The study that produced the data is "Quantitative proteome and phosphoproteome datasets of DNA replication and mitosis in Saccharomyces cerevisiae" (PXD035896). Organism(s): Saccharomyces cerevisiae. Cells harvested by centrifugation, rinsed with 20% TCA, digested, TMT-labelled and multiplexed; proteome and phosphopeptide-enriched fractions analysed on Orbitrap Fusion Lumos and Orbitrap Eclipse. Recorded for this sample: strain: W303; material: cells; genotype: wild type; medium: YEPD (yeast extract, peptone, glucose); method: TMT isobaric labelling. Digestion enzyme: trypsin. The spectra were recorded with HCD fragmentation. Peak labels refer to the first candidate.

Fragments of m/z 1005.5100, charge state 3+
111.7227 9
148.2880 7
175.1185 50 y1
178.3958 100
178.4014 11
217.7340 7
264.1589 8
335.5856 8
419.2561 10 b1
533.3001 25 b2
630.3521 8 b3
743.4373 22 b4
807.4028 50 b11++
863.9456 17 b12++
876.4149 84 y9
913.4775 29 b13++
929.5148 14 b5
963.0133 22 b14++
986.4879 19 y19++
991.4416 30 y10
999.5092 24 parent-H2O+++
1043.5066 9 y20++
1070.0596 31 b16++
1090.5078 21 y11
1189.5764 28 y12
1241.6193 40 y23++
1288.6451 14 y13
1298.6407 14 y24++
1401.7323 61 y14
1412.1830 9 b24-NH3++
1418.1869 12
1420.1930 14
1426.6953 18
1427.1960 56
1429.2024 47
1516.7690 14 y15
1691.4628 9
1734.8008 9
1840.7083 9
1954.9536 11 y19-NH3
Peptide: (+304.21)-NNPLWNPSRDDLVVVDANSGGSLDR - secure, 99%
PTMs: a TMTpro tag on the N-terminus; Monoisotopic mass: 3013.5178 Da; Error: -3.2 ppm; Explained intensity: 67%; Cleavages seen: 14 of 24; Source protein: Large ribosomal subunit protein bL31m (MRPL36, P36531); Residues: 76-100; Organism: Saccharomyces cerevisiae; Precursor neutral mass: 3013.508 Da